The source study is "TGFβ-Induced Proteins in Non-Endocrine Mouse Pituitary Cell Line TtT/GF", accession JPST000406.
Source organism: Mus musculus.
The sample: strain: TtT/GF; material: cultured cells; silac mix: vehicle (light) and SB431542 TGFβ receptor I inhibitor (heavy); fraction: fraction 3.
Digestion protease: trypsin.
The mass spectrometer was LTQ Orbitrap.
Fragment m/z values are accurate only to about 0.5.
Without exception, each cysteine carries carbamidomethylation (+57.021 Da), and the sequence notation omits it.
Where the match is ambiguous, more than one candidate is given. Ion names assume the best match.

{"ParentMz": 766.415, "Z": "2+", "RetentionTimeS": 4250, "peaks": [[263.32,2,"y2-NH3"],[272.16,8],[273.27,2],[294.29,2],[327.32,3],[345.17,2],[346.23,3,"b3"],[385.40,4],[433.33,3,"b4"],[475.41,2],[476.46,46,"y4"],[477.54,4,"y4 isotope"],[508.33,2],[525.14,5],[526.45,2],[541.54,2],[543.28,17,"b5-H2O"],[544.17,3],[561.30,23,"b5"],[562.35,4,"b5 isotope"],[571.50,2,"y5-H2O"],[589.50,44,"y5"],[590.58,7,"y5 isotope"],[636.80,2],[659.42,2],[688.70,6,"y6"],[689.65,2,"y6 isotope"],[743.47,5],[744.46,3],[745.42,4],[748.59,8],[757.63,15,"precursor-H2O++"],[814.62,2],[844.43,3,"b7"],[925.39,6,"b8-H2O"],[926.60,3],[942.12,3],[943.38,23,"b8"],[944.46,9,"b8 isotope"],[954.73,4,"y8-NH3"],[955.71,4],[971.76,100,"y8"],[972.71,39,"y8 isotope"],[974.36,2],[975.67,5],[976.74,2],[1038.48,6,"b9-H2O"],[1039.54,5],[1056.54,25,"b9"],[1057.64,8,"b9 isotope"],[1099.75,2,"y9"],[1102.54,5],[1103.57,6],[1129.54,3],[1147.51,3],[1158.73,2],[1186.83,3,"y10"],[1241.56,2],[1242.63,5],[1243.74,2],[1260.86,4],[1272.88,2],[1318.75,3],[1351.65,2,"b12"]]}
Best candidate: TDESQPWVLPVVR(+6.02) - 99%
PTMs: a heavy SILAC label on R13; Matched intensity: 76%; Cleavages seen: 7 of 12; From protein: Aspartate aminotransferase, cytoplasmic (Got1, P05201); Residues: 43-55; Precursor neutral mass: 1530.815 Da